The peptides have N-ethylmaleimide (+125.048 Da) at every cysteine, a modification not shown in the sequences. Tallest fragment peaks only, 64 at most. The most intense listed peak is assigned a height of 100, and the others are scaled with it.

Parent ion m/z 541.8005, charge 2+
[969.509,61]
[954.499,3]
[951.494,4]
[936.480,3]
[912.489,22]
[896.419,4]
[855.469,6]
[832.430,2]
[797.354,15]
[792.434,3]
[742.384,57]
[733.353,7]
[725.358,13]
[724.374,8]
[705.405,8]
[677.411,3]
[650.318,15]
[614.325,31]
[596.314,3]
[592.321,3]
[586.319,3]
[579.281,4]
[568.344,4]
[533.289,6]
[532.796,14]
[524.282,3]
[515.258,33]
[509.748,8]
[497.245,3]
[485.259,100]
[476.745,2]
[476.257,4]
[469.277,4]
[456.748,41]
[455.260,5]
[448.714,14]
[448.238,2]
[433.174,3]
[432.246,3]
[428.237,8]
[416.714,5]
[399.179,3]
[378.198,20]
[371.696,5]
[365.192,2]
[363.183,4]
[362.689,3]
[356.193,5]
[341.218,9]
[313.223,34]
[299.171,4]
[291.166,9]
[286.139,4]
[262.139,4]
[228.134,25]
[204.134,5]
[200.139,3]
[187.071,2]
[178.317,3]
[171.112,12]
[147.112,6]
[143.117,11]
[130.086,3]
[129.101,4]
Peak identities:
129.101: y1-H2O
130.086: y1-NH3
143.117: a2
147.112: y1
171.112: b2
200.139: a3
204.134: y2
228.134: b3
291.166: y3
299.171: int(GIQ)
313.223: a4
341.218: b4
356.193: int(GGIQ)
362.689: y7-H2O 2+
363.183: y7-NH3 2+
365.192: int(QVH)
371.696: y7 2+
378.198: y4
428.237: y8 2+
448.238: y9-NH3 2+
456.748: y9 2+
469.277: b5
476.257: y10-H2O 2+
476.745: y10-NH3 2+
485.259: y10 2+
497.245: y5-H2O
515.258: y5
532.796: parent-H2O 2+
533.289: parent-NH3 2+
568.344: b6
596.314: y6-H2O
614.325: y6
677.411: a7
705.405: b7
724.374: y7-H2O
725.358: y7-NH3
742.384: y7
792.434: b8
855.469: y8
912.489: y9
936.480: b10
951.494: y10-H2O
969.509: y10
Candidates:
1. IGGIQVHSSGK: firm
PTMs: none
Molecular formula: C46H79N15O15
Precursor error: -1.4 ppm
Intensity explained: 84%
Backbone bonds with an ion: 10 of 10
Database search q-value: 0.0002
Measured neutral mass: 1081.586 Da

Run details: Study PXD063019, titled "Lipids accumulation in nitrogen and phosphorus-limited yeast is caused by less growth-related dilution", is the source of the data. Species listed for the study: Yarrowia lipolytica and Rhodotorula toruloides. Experimental condition: strain: IFO0880; material: cells; method: label-free data-dependent acquisition, Orbitrap Fusion Lumos. Peptides were generated by digestion with trypsin. The fragmentation method was HCD.